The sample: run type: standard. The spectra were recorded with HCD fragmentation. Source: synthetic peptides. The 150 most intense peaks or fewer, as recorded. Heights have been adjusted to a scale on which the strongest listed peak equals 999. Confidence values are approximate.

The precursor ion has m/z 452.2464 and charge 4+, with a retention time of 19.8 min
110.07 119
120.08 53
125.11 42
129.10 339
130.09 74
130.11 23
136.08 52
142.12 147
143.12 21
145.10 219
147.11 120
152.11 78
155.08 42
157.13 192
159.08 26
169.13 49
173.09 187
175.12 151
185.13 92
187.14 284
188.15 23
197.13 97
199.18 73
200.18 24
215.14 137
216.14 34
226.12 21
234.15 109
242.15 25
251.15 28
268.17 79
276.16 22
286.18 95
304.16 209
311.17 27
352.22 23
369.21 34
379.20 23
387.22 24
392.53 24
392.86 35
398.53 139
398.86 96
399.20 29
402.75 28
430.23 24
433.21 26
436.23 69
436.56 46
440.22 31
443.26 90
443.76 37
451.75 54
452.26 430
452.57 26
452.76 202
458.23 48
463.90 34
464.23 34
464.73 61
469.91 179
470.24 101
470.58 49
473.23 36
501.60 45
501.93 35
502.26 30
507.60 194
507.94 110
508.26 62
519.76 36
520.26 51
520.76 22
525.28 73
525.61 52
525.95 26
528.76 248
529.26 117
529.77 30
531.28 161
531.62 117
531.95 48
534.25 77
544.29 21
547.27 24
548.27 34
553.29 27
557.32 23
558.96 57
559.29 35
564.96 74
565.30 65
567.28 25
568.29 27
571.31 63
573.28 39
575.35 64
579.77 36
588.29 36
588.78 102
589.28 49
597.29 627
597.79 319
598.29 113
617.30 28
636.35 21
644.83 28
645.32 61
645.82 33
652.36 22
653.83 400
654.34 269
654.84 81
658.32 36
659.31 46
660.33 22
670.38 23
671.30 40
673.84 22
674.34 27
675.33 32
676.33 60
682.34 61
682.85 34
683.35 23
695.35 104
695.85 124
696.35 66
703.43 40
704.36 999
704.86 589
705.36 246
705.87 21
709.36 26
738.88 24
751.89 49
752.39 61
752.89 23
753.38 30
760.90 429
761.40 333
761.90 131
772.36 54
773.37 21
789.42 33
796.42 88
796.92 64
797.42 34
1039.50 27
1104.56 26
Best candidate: LTALTLHQRTHTEER (prob. 99%)
PTMs: none; Formula: C76H128N26O25; Theoretical neutral mass: 1804.9544 Da; Precursor mass error: +1.2 ppm; Intensity explained: 70%; Cleavages seen: 13 of 14; Observed mass: 1804.956 Da; Order not fixed by the main ion series: T10-H11
Peaks accounted for: y1 = 175.12; y2 = 304.16; y3 = 433.21; y4 = 534.25; y6 = 772.36; y7++ = 464.73; y8++ = 528.76; y9++ = 597.29; y9+++ = 398.53; y10++ = 653.83; y10+++ = 436.23; y11++ = 704.36; y11+++ = 469.91; y12++ = 760.90; y12+++ = 507.60; y13++ = 796.42; y13+++ = 531.28; y14+++ = 564.96; b2 = 215.14; b3 = 286.18; y8-NH3 = 1039.50; y8-H2O++ = 519.76; y9-H2O++ = 588.29; y9-NH3++ = 588.78; y10-H2O++ = 644.83; y10-NH3++ = 645.32; y11-H2O++ = 695.35; y11-NH3++ = 695.85; y12-NH3++ = 752.39; b2-H2O = 197.13; b3-H2O = 268.17; a2 = 187.14; int TA-CO = 145.10; int TA-H2O = 155.08; int AL-CO = 157.13; int TA = 173.09; int AL = 185.13; int LH = 251.15; int TALT = 387.22; immonium H = 110.07; a2 iso1 = 188.15; y9+++ iso1 = 398.86; y9+++ iso2 = 399.20; y10+++ iso1 = 436.56; y11+++ iso1 = 470.24; y11+++ iso2 = 470.58; y12+++ iso1 = 507.94; y8++ iso1 = 529.26; y8++ iso2 = 529.77; y13+++ iso1 = 531.62; y13+++ iso2 = 531.95; y14+++ iso1 = 565.30; y9-NH3++ iso1 = 589.28; y9++ iso1 = 597.79; y9++ iso2 = 598.29; y10-NH3++ iso1 = 645.82; y10++ iso1 = 654.34; y10++ iso2 = 654.84; y11-NH3++ iso1 = 696.35; y11++ iso1 = 704.86; y11++ iso2 = 705.36; y11++ iso3 = 705.87; y12-NH3++ iso1 = 752.89; y12++ iso1 = 761.40; y12++ iso2 = 761.90; y6 iso1 = 773.37; y13++ iso1 = 796.92; y13++ iso2 = 797.42